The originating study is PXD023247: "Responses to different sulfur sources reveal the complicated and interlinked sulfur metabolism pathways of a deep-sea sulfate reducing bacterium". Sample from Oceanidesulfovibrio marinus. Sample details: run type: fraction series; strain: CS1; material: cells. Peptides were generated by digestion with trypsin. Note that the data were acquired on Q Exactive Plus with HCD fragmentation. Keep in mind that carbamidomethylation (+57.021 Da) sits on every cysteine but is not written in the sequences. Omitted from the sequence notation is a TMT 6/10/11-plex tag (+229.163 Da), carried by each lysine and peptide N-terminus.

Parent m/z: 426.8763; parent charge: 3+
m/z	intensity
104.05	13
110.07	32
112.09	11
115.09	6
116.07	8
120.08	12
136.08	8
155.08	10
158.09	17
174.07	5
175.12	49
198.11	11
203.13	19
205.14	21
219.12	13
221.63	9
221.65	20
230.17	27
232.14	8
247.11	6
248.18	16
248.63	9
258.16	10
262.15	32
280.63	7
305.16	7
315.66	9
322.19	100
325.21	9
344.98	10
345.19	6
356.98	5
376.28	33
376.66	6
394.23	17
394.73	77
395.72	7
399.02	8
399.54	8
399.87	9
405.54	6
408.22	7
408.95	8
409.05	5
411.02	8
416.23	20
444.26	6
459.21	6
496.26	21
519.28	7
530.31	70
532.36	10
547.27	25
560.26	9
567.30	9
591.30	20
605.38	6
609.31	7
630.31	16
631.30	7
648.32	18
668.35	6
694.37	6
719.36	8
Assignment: EGMTATHM(ox)R, very high
Modified residues: oxidation on M8; Formula: C48[13C]4H88N15[15N]O17S2; Calculated monoisotopic mass: 1277.6059 Da; Error: +0.9 ppm; Intensity explained: 33%; Bonds covered: 6 of 8; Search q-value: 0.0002; Protein match: Flagellar motor protein MotB (DQK91_13275, A0A6P1ZF66); Position in protein: 35-43; Organism: Oceanidesulfovibrio marinus; Precursor neutral mass: 1277.607 Da; Order not shown by the fragments: E1-G2, H7-M8
What each peak is:
104.05	13	Imm-M
110.07	32	Imm-H
112.09	11	Imm-R-NH3
115.09	6	n/a
116.07	8	n/a
120.08	12	n/a
136.08	8	n/a
155.08	10	n/a
158.09	17	y1-NH3
174.07	5	n/a
175.12	49	y1
198.11	11	n/a
203.13	19	n/a
205.14	21	n/a
219.12	13	n/a
221.63	9	n/a
221.65	20	n/a
230.17	27	whole tag
232.14	8	n/a
247.11	6	n/a
248.18	16	n/a
248.63	9	y4-CH4SO^2+
258.16	10	y2-CH4SO
262.15	32	n/a
280.63	7	y4^2+
305.16	7	n/a
315.66	9	n/a
322.19	100	n/a
325.21	9	n/a
344.98	10	n/a
345.19	6	n/a
356.98	5	n/a
376.28	33	n/a
376.66	6	n/a
394.23	17	n/a
394.73	77	n/a
395.72	7	n/a
399.02	8	n/a
399.54	8	n/a
399.87	9	n/a
405.54	6	p-CH4SO^3+
408.22	7	n/a
408.95	8	n/a
409.05	5	n/a
411.02	8	n/a
416.23	20	b2
444.26	6	n/a
459.21	6	y3
496.26	21	y4-CH4SO
519.28	7	a3
530.31	70	n/a
532.36	10	n/a
547.27	25	b3
560.26	9	y4
567.30	9	y5-CH4SO
591.30	20	n/a
605.38	6	n/a
609.31	7	n/a
630.31	16	b4-H2O
631.30	7	y5
648.32	18	b4
668.35	6	y6-CH4SO
694.37	6	n/a
719.36	8	b5